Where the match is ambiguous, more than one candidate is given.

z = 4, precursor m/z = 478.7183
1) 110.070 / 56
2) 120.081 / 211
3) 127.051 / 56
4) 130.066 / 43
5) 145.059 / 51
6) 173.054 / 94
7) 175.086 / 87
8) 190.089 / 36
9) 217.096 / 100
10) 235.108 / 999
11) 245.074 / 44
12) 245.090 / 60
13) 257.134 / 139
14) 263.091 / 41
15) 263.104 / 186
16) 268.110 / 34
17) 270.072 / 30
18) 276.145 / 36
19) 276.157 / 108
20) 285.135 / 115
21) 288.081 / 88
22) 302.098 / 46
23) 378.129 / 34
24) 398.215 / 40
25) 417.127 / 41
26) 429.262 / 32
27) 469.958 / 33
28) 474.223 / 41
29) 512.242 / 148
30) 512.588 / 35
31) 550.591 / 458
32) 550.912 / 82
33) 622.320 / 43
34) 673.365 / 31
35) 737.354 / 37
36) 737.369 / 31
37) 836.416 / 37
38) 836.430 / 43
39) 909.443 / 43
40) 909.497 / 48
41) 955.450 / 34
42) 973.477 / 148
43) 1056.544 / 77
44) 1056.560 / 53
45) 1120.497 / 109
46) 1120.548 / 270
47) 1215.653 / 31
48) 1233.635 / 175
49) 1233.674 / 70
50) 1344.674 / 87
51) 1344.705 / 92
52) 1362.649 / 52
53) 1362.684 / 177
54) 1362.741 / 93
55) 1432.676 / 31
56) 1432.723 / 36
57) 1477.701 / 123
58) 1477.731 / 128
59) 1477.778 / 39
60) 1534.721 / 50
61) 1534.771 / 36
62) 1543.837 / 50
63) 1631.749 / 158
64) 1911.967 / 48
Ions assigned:
a2 235.11
y14+++ 550.59
y9 1120.55
F immonium 120.08
b2 263.10
y11 1362.68
y10 1233.64
y14-H2O 1631.75
y13+++ 512.24
y8 973.48
y12 1477.70
int(FH) 285.14
y2 276.16
int(DG) 173.05
int(DGD) 288.08
y11-H2O 1344.67
y9-CH4SO 1056.54
b2-H2O 245.09
H immonium 110.07
int(DG-CO) 145.06
y13 1534.72
int(GDE) 302.10
int(DE) 245.07
y2-NH3++ 130.07
y5 622.32
precursor-H2O++++ 474.22
int(DGDE) 417.13
int(IFH) 398.22
y7 836.42
y6 737.35
y8-H2O 955.45
b3 378.13
Call: DFDGDEIFHVDM[+15.9949]AKKE
Reliability: 0.99
Theoretical neutral mass: 1910.8356 Da; Intensity explained: 70%; Bond coverage: 11 of 15; Residues the ladder does not order: D1-F2, M12-K14, K15-E16

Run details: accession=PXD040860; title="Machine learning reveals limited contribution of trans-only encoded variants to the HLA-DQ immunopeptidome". Organism: Homo sapiens. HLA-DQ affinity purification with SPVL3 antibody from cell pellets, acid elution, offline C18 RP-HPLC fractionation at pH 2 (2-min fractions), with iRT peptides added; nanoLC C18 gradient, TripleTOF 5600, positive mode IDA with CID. The sample: run type: fraction series; strain: IHW09075; material: HLA-homozygous B lymphoblastoid cells; medium: RPMI with 15% fetal bovine serum and sodium pyruvate; extract: HLA-DQ-bound peptides (SPVL3 antibody affinity eluate); fraction: RP-HPLC fraction 21. Was there a digestion step? No, the peptides were measured without protease treatment. The experiment used TripleTOF 5600 as its mass spectrometer.